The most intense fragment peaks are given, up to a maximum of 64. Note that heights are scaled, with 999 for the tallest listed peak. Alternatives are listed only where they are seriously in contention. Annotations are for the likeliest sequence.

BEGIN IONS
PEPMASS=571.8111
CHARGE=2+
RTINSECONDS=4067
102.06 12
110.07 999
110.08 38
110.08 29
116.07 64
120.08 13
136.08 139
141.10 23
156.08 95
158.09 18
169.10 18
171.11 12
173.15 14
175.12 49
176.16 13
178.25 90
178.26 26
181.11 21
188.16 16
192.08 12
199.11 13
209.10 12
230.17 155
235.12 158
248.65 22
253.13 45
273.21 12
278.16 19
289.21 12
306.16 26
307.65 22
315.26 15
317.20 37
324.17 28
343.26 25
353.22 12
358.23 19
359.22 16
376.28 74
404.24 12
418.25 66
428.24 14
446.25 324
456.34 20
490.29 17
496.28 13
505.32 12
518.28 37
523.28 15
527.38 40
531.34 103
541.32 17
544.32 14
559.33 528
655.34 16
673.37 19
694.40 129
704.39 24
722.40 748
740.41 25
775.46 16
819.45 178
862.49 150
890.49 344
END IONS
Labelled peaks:
116.07	y1
253.13	y2
324.17	y3
317.20	b1
446.25	b2
559.33	b3
722.40	b4
819.45	b5
890.49	b6
235.12	y2-H2O
306.16	y3-H2O
428.24	b2-H2O
541.32	b3-H2O
704.39	b4-H2O
289.21	a1
418.25	a2
531.34	a3
694.40	a4
862.49	a6
141.10	internal PA-CO
169.10	internal PA
181.11	internal AH-CO
209.10	internal AH
102.06	imm E
110.07	imm H
136.08	imm Y
230.17	whole tag
Candidate sequences:
* (tmt)-SELYPAHP 99%
Matched intensity: 82%
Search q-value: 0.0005
Species: Desulfitobacterium hafniense
Observed mass: 1141.608 Da
Stretches of unproven order: none

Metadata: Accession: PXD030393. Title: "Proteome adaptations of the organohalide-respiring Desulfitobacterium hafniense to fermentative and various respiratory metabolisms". In terms of species, the sample is from Desulfitobacterium hafniense DCB-2. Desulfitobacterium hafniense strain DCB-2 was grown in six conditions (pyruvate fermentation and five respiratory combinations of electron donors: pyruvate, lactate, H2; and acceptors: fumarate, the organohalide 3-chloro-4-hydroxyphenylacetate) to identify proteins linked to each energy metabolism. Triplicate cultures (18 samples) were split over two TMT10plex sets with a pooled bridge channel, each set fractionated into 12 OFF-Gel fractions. Sample details: strain: DCB-2; material: cells; extract: OFF-Gel peptide fraction; fraction: 05. Proteins were proteolysed with trypsin. The measurements used Orbitrap Fusion Lumos as the mass spectrometer and HCD for fragmentation.